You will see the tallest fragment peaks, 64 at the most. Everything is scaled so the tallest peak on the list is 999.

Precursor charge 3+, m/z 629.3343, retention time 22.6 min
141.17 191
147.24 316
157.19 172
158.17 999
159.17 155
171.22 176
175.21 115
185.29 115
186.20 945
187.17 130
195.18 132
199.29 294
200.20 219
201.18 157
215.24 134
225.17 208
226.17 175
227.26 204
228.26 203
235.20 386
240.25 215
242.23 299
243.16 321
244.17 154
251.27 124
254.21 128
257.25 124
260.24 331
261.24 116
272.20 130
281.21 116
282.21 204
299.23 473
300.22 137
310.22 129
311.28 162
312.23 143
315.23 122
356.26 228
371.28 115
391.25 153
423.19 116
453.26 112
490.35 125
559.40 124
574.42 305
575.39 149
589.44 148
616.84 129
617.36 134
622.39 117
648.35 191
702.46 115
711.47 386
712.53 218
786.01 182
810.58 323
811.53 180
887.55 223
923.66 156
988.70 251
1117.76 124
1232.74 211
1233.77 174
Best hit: NAIQNLN[Deamidated]GHIVHGQEIK [secure, 98%]
Modifications: deamidation on N7
Molecular formula: C81H132N26O26
Theoretical neutral mass: 1884.9806 Da
Protein: RNA-binding protein lark isoform X1 (LOC551446, A0A7M7SRP1)
Position in protein: 58-74
Taxon: Apis mellifera
Precursor neutral mass: 1884.981 Da
Ion assignments:
y1	147.24
a2	158.17
b2	186.20
y3²⁺	195.18
y2-H2O	242.23
y2	260.24
b3-H2O	281.21
b3-NH3	282.21
b3	299.23
y6²⁺	356.26
y3-H2O	371.28
y10²⁺	559.40
y5	574.42
y5 isotope	575.39
y11²⁺	616.84
y6	711.47
y6 isotope	712.53
y7	810.58
y7 isotope	811.53
y8	923.66
y10	1117.76
y11	1232.74
y11 isotope	1233.77

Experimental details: This one is from Apis mellifera. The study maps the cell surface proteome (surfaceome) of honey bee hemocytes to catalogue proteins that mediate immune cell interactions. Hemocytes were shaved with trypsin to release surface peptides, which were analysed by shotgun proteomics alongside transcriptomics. Hemolymph hemocytes pelleted, washed with EDTA-DPBS or EDTA-ABC, cell-surface shaving with trypsin 1 h at 37°C, supernatant further digested 16 h, Omix tip cleanup; nano LC (uPAC column) on Orbitrap Exploris 240, 60 min DDA shotgun. Experimental condition: material: hemocytes; extract: cell-surface tryptic shaving peptides. Proteolysis: trypsin. The spectra come from Orbitrap Exploris 240, and fragmentation was by HCD. The fragment scans are low resolution (about ±0.5 m/z).